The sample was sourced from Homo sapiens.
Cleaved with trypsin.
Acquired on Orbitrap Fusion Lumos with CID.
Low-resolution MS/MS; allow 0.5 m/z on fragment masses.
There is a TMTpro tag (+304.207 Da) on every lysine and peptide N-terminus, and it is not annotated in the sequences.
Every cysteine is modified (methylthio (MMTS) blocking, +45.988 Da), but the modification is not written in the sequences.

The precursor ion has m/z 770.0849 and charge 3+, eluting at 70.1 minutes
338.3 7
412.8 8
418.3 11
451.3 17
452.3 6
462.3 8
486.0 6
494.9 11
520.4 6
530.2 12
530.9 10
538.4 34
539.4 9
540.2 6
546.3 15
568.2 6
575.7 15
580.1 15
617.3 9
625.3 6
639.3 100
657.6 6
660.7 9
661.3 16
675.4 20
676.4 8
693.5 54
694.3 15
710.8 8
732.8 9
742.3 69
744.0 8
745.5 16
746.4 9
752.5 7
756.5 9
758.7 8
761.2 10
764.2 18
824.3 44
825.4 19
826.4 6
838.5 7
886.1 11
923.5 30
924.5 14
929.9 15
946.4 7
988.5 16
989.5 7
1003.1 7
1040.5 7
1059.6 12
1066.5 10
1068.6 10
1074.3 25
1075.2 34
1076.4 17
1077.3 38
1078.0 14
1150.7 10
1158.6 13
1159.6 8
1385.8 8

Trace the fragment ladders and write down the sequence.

Precursor m/z 770.0849, charge 3+, neutral mass 2307.233 Da.

Beginning at water plus a proton (19.018), read the y ions from the C-terminus:
y1 451.3: +432.3 = K(+304.21)
y2 538.4: +87.1 = S
y3 675.4: +137.0 = H
y4 824.3: +148.9 = C(+45.99)
y5 923.5: +99.2 = V
y7 1150.7: +227.2 = possibly A + R, or L/I + N, or Q + V (order not shown)
Remainder from the last y ion to MH+: 1157.5 = an open gap

Beginning at a proton (1.007), read the b ions from the N-terminus:
b1 418.3: +417.3 = L/I with the terminal +304.21
b2 546.3: +128.0 = Q
b3 617.3: +71.0 = A
b4 745.5: +128.2 = Q
b6 988.5: +243.0 = possibly D + Q, or E + N, or G + W, or R + S (order not shown)
b7 1059.6: +71.1 = A
b8 1158.6: +99.0 = V
b10 1385.8: +227.2 = possibly A + R, or L/I + N, or Q + V (order not shown)

These singly charged ions give only part of the sequence: LQAQ[243.0]AV[227.2]VCHSK. L stands for leucine or isoleucine, which have the same mass.

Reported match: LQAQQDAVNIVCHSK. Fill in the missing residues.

The gap of 243.0 is QD, calculated 243.086.
The gap of 227.2 is NI, calculated 227.127.
Calculated mass 2307.232 Da; observed 2307.233 Da.

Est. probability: 0.99
Fragment ions: b10++ = 693.5, y4 = 824.3, y2 = 538.4, y5 = 923.5, y3 = 675.4, y4 M+1 = 825.4, parent-H2O+++ = 764.2, y1 = 451.3, y9++ = 661.3, b4 = 745.5, b6 = 988.5, b2 = 546.3, b14++ = 929.9, y7++ = 575.7, b8++ = 580.1, y5 M+1 = 924.5, b8 = 1158.6, b7 = 1059.6, b7++ = 530.2, b13++ = 886.1, b1 = 418.3, b6++ = 494.9, y7 = 1150.7, y2 M+1 = 539.4, b4 M+1 = 746.4, b3 = 617.3, y4++ = 412.8, b8 M+1 = 1159.6, y5++ = 462.3, y3 M+1 = 676.4, b10 = 1385.8, b6 M+1 = 989.5, y3++ = 338.3, y1 M+1 = 452.3, y2-H2O = 520.4, y8++ = 625.3